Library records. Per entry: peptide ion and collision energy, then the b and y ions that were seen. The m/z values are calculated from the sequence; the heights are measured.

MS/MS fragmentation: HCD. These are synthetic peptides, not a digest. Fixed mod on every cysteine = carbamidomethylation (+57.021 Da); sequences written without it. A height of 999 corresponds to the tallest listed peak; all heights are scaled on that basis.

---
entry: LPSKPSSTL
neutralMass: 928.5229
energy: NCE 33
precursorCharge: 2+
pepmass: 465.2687
mz: [132.102,211.144,233.150,298.176,305.682,320.182,360.200,399.721,407.214,408.727,426.271,504.266,523.324,610.356,632.361,697.388,719.393,798.436,816.446]
intensity: [166,73,111,16,3,57,2,72,8,999,29,491,2,8,103,22,354,52,300]
label: ["y1","b2","y2","b3","b6^2","y3","y7^2","b8^2","y4","y8^2","b4","y5","b5","b6","y6","b7","y7","b8","y8"]

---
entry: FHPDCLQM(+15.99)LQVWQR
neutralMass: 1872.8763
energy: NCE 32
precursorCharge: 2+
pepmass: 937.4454
mz: [175.119,285.135,303.178,489.257,497.214,588.325,716.384,795.382,829.468,863.911,1104.562,1589.756]
intensity: [102,999,29,153,36,108,62,209,34,45,40,174]
label: ["y1","b2","y2","y3","b4","y4","y5","y12^2","y6","y13^2","y8","y12"]

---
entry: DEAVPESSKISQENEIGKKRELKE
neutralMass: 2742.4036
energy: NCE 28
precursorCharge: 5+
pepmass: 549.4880
mz: [148.060,245.077,276.155,316.114,367.564,415.182,494.301,534.293,550.843,600.999,615.364,643.697,672.386,701.718,736.907,744.733,777.083,785.731,844.452]
intensity: [434,783,24,513,30,115,62,102,164,51,38,55,110,242,89,199,999,277,100]
label: ["y1","b2","y2","b3","y9^3","b4","y8^2","y13^3","y9^2","y15^3","y10^2","y16^3","y11^2","y18^3","y12^2","y19^3","y20^3","b21^3","y14^2"]

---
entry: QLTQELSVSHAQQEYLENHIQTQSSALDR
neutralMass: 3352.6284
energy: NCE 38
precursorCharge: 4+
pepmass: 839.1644
mz: [175.119,202.119,242.150,281.153,290.146,343.198,403.230,471.256,474.267,561.299,562.291,600.299,628.323,635.310,648.331,685.345,749.866,776.390,790.047,790.389,806.408,819.058,877.437,881.092,887.940,952.461,961.800,984.476,1005.496,1016.490,1080.519,1116.038,1118.580,1184.568,1228.083,1255.639,1369.682,1498.724,1611.808]
intensity: [716,30,300,39,103,199,77,15,99,136,35,17,155,40,294,123,33,225,50,88,62,23,528,47,57,81,23,48,999,68,45,89,492,42,63,142,118,101,29]
label: ["y1","y3^2","b2","y5^2","y2","b3","y3","b4","y4","y5","b10^2","b5","y11^2","y16^3","y6","y12^2","y13^2","y7","y20^3","b14^2","y14^2","y21^3","y8","y23^3","y15^2","y16^2","y25^3","b26^3","y9","y17^2","y18^2","y19^2","y10","y20^2","y21^2","y11","y12","y13","y14"]

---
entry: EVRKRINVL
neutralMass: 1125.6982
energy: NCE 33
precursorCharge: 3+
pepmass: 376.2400
mz: [132.102,229.118,231.170,335.211,345.213,385.219,391.753,448.775,498.309,499.335,513.314,896.542]
intensity: [274,10,17,106,20,10,56,999,38,23,19,21]
label: ["y1","b2","y2","b5^2","y3","b3","b6^2","b7^2","b8^2","y8^2","b4","b7"]

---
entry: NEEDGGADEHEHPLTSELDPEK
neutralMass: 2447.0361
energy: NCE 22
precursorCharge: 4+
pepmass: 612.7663
mz: [147.113,244.093,373.135,373.208,510.875,554.265,564.793,601.319,616.582,635.294,654.301,660.740,692.643,735.657,778.672,817.394,918.441,1038.425,1038.461]
intensity: [19,278,75,177,87,26,123,18,26,58,177,81,686,999,106,24,85,17,17]
label: ["y1","b2","b3","y3","b14^3","y14^3","y10^2","y5","b17^3","y17^3","y18^3","b12^2","y19^3","y20^3","y21^3","y7","y8","b19^2","y19^2"]

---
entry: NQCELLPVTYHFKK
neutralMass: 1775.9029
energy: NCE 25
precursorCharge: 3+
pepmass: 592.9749
mz: [147.113,243.109,510.287,532.182,559.335,566.829,623.371,645.266,687.893,722.398,758.350,767.908,823.446,1019.567,1132.651]
intensity: [62,325,851,39,42,286,167,148,299,101,132,999,266,584,35]
label: ["y1","b2","y8^2","b4","y4","y9^2","y10^2","b5","y11^2","y5","b6","y12^2","y6","y8","y9"]

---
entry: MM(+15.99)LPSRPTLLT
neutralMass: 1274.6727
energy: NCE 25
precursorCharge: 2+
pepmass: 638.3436
mz: [120.066,233.150,279.083,392.167,442.764,465.730,499.306,522.272,544.334,572.823,578.815,700.435,732.353,787.467,884.520,930.454,997.604,1043.538,1144.639,1156.622]
intensity: [98,128,620,452,23,55,54,516,35,27,525,14,69,38,999,56,539,443,27,106]
label: ["y1","y2","b2","b3","y8^2","b8^2","y9^2","b9^2","y5","y10^2","b10^2","y6","b6","y7","y8","b8","y9","b9","y10","b10"]

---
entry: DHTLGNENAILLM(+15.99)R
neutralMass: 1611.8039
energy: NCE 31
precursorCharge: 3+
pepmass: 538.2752
mz: [127.050,175.119,218.123,253.093,274.665,319.648,322.154,331.207,354.141,384.170,435.238,441.191,467.225,476.710,524.246,548.323,638.289,661.407,732.444,767.332,846.487,881.375,952.412,1065.496,1178.580]
intensity: [4,89,14,192,58,12,100,40,115,69,459,83,109,199,115,999,220,373,119,266,42,168,289,39,5]
label: ["b2^2","y1","y3^2","b2","y4^2","b6^2","y2","y5^2","b3","b7^2","y3","b8^2","b4","b9^2","b5","y4","b6","y5","y6","b7","y7","b8","b9","b10","b11"]